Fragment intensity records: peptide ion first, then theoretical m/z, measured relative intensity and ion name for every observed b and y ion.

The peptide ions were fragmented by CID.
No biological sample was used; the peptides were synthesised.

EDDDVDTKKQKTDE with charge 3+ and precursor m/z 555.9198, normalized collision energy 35
<peaks>
245.077/9 b2
360.104/3 b3
475.131/3 b4
489.267/8 y8^2+
523.735/2 b9^2+
546.780/8 y9^2+
574.199/1 b5
596.314/8 y10^2+
651.812/1 b11^2+
653.828/15 y11^2+
702.336/13 b12^2+
711.341/100 y12^2+
759.850/5 b13^2+
768.855/3 y13^2+
</peaks>

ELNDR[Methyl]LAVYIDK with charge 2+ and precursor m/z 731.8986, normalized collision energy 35
<peaks>
243.134/2 b2
262.140/36 y2
357.177/3 b3
375.224/23 y3
413.725/2 b7^2+
463.259/3 b8^2+
472.204/5 b4
496.300/39 y8^2+
538.287/60 y4
544.790/6 b9^2+
553.814/1 y9^2+
601.332/6 b10^2+
610.835/10 y10^2+
637.356/19 y5
642.321/5 b5
658.846/4 b11^2+
667.377/40 y11^2+
708.393/13 y6
755.405/7 b6
821.477/7 y7
826.442/25 b7
925.510/100 b8
991.594/22 y8
1088.573/73 b9
1106.620/3 y9
1201.658/83 b10
1220.663/3 y10
1316.684/65 b11
1333.747/2 y11
</peaks>

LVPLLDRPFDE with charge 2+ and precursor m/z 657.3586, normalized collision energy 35
<peaks>
213.160/1 b2
507.209/4 y4
536.381/2 b5
551.282/100 y9^2+
583.832/2 b10^2+
600.817/1 y10^2+
778.337/3 y6
807.509/3 b7
891.421/2 y7
1101.557/11 y9
</peaks>

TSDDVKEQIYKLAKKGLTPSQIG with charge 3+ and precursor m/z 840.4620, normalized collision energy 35
<peaks>
419.141/10 b4
501.267/21 y5
518.209/8 b5
550.327/3 y11^2+
602.314/13 y6
606.869/5 y12^2+
646.304/5 b6
654.328/5 b11^2+
670.917/8 y13^2+
710.870/15 b12^2+
715.398/5 y7
746.388/38 b13^2+
752.448/23 y14^2+
772.420/62 y8
775.347/15 b7
808.990/41 y15^2+
810.436/23 b14^2+
873.020/8 y16^2+
874.483/15 b15^2+
900.515/18 y9
903.405/10 b8
937.541/21 y17^2+
959.536/26 b17^2+
1001.588/44 y18^2+
1010.060/100 b18^2+
1016.490/13 b9
1028.610/18 y10
1051.123/21 y19^2+
1058.586/5 b19^2+
1099.647/13 y11
1102.102/10 b20^2+
1108.636/10 y20^2+
1166.150/56 y21^2+
1179.553/10 b10
1209.666/5 y22^2+
1212.731/5 y12
1307.648/5 b11
1491.769/3 b13
</peaks>

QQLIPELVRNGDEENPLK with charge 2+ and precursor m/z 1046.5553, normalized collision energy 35
<peaks>
357.250/18 y3
370.208/12 b3
471.293/24 y4
483.293/12 b4
596.346/6 b10^2+
600.335/18 y5
682.370/6 b12^2+
692.365/12 y12^2+
729.378/65 y6
805.413/71 y14^2+
811.413/6 b14^2+
844.405/12 y7
861.955/18 y15^2+
868.434/41 b15^2+
901.426/12 y8
916.961/18 b16^2+
918.497/29 y16^2+
973.503/18 b17^2+
982.526/53 y17^2+
1015.469/71 y9
1171.570/18 y10
1363.733/35 b12
1383.723/18 y12
1492.775/12 b13
1609.818/100 y14
1621.818/12 b14
1722.902/6 y15
1735.861/12 b15
</peaks>

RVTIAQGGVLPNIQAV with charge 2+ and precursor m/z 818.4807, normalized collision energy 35
<peaks>
317.182/3 y3
357.224/1 b3
430.266/2 y4
470.309/3 b4
541.346/4 b5
544.309/3 y5
546.830/1 b11^2+
603.851/2 b12^2+
641.362/65 y6
660.393/12 b13^2+
669.404/10 b6
724.423/28 b14^2+
726.426/4 b7
754.446/28 y7
759.941/38 b15^2+
783.447/5 b8
882.516/34 b9
910.536/2 y9
967.557/7 y10
995.600/100 b10
1092.652/2 b11
1095.616/4 y11
1166.653/4 y12
1206.695/5 b12
1279.737/1 y13
1319.779/17 b13
1380.785/1 y14
</peaks>

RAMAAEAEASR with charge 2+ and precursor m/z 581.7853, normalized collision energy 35
<peaks>
175.119/12 y1
228.146/4 b2
262.151/2 y2
315.655/7 b6^2+
333.188/55 y3
351.174/3 b7^2+
359.186/3 b3
367.177/2 y7^2+
402.696/3 y8^2+
415.695/5 b8^2+
430.223/6 b4
451.213/3 b9^2+
462.231/4 y4
468.216/18 y9^2+
494.729/3 b10^2+
501.260/13 b5
503.735/5 y10^2+
533.268/69 y5
630.303/67 b6
662.310/7 y6
701.340/20 b7
733.348/16 y7
804.385/16 y8
830.383/100 b8
901.420/30 b9
935.425/23 y9
988.452/35 b10
1006.462/53 y10
</peaks>

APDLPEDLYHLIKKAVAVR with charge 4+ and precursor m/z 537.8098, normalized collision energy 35
<peaks>
284.124/4 b3
322.216/2 y6^2+
378.921/2 y10^3+
397.208/5 b4
433.275/1 y11^3+
442.806/2 y8^2+
444.293/4 y4
470.970/20 y12^3+
494.261/2 b5
499.348/8 y9^2+
509.312/6 y13^3+
515.330/11 y5
545.303/1 b14^3+
567.877/2 y10^2+
568.982/2 b15^3+
576.272/1 b10^2+
584.677/100 y15^3+
602.005/2 b16^3+
622.372/20 y16^3+
625.684/2 b17^3+
632.814/5 b11^2+
643.425/4 y6
649.409/5 y11^2+
658.707/1 b18^3+
660.714/46 y17^3+
689.356/1 b12^2+
693.065/11 y18^3+
738.330/2 b7
763.464/5 y13^2+
827.986/2 y14^2+
876.512/11 y15^2+
</peaks>